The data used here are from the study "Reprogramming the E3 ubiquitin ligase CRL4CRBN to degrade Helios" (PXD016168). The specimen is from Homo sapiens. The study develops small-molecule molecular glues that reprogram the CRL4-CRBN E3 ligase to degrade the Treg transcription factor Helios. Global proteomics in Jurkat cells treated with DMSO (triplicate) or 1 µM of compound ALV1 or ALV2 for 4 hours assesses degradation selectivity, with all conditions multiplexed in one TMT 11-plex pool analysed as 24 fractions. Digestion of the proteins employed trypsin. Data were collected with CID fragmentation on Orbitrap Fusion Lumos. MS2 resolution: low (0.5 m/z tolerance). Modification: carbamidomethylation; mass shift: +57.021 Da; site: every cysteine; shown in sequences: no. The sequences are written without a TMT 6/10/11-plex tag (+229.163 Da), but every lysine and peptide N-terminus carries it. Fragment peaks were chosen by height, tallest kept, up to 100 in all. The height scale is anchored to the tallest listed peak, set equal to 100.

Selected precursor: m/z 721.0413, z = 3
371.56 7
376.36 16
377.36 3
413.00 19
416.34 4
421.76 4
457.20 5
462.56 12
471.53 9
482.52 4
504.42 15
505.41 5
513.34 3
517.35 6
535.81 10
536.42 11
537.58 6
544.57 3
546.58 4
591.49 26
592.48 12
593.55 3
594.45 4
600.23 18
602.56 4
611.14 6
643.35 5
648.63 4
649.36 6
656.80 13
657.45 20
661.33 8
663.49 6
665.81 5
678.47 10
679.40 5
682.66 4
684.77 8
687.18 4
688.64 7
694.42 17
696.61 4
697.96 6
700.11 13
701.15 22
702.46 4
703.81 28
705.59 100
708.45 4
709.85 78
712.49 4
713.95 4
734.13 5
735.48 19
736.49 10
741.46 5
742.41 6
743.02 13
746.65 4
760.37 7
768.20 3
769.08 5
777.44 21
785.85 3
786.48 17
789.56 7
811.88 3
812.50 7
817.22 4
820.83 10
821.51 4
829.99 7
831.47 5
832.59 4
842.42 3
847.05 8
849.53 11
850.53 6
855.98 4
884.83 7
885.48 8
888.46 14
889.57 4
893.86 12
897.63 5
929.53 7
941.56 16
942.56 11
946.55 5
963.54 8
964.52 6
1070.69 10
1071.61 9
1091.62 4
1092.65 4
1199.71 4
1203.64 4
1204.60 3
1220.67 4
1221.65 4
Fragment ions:
y1	376.36
y2	504.42
y3	591.49
y4	678.47
y5	735.48
y6	849.53
y7	963.54
y8	1091.62
y9	1220.67
b3	594.45
b4	741.46
b5	842.42
b6	941.56
b6^2	471.53
b7	1070.69
b7^2	535.81
b8^2	600.23
b9^2	656.80
b10^2	713.95
b11^2	742.41
b14^2	893.86
y6-H2O	831.47
y1 M+1	377.36
y2 M+1	505.41
y3 M+1	592.48
y4 M+1	679.40
y5 M+1	736.49
y6 M+1	850.53
b6 M+1	942.56
y7 M+1	964.52
Possible peptides:
  HNLM[+15.9949]TVEQNNGSSQK, probability 99%
Modified residues: oxidation on M4
Error: +1.0 ppm
Explained intensity: 30%
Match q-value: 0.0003
Protein: Serine/threonine-protein kinase PRP4 homolog (PRP4K, Q13523)
Position in protein: 611-625
Species: Homo sapiens
Neutral mass: 2160.102 Da
Order taken from the database: H1-L3